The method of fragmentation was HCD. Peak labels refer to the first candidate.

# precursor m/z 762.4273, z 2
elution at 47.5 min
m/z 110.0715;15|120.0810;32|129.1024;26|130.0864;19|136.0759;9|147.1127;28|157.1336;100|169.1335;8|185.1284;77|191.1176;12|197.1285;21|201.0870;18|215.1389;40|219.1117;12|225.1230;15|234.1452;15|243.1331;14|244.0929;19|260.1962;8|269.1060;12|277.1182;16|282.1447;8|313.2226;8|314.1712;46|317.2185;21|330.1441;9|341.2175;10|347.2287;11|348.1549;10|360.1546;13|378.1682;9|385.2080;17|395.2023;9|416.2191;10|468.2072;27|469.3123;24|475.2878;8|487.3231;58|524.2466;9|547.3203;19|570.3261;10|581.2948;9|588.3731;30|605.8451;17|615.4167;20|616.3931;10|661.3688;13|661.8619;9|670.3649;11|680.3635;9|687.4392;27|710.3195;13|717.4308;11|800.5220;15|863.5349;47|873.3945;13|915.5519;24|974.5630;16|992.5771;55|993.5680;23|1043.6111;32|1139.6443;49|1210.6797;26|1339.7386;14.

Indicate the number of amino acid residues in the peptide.
The peptide has 14 residues.

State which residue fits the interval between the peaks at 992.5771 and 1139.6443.
Spacing 147.0672 -> phenylalanine (F), residue mass 147.0684.

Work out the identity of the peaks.
y5 487.3231
y6 +K 615.4167
y8 +TF 863.5349
y9 +E 992.5771
y10 +F 1139.6443
y10^2 570.3261
y11 +A 1210.6797
y11^2 605.8451
y12^2 +E 670.3649
b2 +AL 185.1284
b3 +E 314.1712
b4 +A 385.2080
y4-18 341.2175
y9-18 974.5630
a2 157.1336
internal AF-28 191.1176
internal EA 201.0870
internal LE-28 215.1389
internal AF 219.1117
internal LE-18 225.1230
internal LE 243.1331
internal FE 277.1182
internal EAF-18 330.1441
internal EAF 348.1549
internal FET-18 360.1546
internal FET 378.1682
Imm-F 120.0810

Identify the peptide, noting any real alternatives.
#1 ALEAFETFKKGLGL: 99%

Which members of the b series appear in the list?
b2, b3 and b4.